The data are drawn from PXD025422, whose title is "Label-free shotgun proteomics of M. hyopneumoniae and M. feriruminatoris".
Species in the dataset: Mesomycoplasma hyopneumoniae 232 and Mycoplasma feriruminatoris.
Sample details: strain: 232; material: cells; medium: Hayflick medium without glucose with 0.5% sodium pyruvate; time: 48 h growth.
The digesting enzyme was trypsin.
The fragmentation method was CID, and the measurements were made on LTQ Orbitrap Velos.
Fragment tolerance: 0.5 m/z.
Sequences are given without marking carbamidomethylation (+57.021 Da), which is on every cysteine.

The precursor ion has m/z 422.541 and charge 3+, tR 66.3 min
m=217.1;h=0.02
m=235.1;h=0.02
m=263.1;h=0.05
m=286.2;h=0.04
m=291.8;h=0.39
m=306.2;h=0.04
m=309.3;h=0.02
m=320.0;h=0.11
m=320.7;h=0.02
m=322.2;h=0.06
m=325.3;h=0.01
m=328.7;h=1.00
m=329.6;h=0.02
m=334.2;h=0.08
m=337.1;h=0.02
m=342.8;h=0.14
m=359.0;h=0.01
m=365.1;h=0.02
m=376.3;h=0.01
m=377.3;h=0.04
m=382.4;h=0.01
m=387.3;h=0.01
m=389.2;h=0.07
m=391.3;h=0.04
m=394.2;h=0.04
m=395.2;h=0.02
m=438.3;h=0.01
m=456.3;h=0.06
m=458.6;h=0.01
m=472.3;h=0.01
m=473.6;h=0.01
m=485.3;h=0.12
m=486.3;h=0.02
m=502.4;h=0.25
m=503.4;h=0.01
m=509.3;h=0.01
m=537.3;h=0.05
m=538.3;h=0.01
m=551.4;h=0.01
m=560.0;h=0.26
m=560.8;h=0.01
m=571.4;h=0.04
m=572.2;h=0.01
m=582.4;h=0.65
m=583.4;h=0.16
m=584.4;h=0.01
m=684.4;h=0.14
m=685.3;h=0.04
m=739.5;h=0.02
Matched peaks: 322.2 = y2+ +FR | 485.3 = y3+ +Y | 582.4 = y4+ +P | 291.8 = y4++ | 502.4 = y8++ | 560.0 = y9++ +D | 263.1 = b2+ +FD | 571.4 = b5+ +GHN | 286.2 = b5++ | 684.4 = b6+ +I | 342.8 = b6++ | 391.3 = b7++ +P | 537.3 = b9-H2O++ | 486.3 = y3+ iso1 | 572.2 = b5+ iso1 | 583.4 = y4+ iso1 | 685.3 = b6+ iso1
Putative IDs:
1. FDGHNIPYFR (99%)
Formula: C60H80N16O15; Theoretical neutral mass: 1264.5989 Da; Matched intensity: 58%; Protein match: DNA 3'-5' helicase (pcrA, Q600N7); Location: 398-407; Observed mass: 1264.601 Da; Residues the ladder does not order: G3-N5, F9-R10